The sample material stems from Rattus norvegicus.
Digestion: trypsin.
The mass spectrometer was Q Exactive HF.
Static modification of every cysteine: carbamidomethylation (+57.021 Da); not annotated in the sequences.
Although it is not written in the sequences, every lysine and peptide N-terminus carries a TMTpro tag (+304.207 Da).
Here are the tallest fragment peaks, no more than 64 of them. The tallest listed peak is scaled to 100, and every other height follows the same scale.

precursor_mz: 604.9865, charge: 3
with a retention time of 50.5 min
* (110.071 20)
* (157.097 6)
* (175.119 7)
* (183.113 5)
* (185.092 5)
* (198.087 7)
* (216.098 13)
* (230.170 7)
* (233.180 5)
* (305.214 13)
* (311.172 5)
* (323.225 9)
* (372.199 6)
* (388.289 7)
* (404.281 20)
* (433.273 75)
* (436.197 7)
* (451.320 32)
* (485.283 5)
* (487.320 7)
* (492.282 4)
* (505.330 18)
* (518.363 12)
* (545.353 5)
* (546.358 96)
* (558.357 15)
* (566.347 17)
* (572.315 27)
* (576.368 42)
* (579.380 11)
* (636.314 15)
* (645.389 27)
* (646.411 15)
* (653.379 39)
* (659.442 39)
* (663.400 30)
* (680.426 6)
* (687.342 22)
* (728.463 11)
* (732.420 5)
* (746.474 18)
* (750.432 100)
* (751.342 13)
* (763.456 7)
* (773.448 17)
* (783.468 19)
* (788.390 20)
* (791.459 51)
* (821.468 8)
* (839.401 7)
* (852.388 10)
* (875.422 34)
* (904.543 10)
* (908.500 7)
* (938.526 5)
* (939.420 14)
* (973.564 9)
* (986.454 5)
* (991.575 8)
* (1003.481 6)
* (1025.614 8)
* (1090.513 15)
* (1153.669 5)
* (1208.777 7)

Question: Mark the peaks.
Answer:
- 175.119: y1 +R
- 436.197: y3 +NM(ox)
- 636.314: y5 +SL
- 751.342: y6 +D
- 852.388: y7 +T
- 939.420: y8 +S
- 433.273: b1 +Q
- 546.358: b2 +I
- 659.442: b3 +L
- 746.474: b4 +S
- 372.199: y3-CH4SO
- 485.283: y4-CH4SO
- 572.315: y5-CH4SO
- 687.342: y6-CH4SO
- 788.390: y7-CH4SO
- 875.422: y8-CH4SO
- 1003.481: y9-CH4SO
- 1090.513: y10-CH4SO
- 728.463: b4-H2O
- 518.363: a2
- 305.214: cleaved tag

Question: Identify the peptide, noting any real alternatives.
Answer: QILSQSTDSLNM(ox)R (very high)

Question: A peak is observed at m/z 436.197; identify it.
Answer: The ion y3 accounts for m/z 436.197: the last 3 residues (NMR), charge 1+.

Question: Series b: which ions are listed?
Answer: b1, b2, b3 and b4.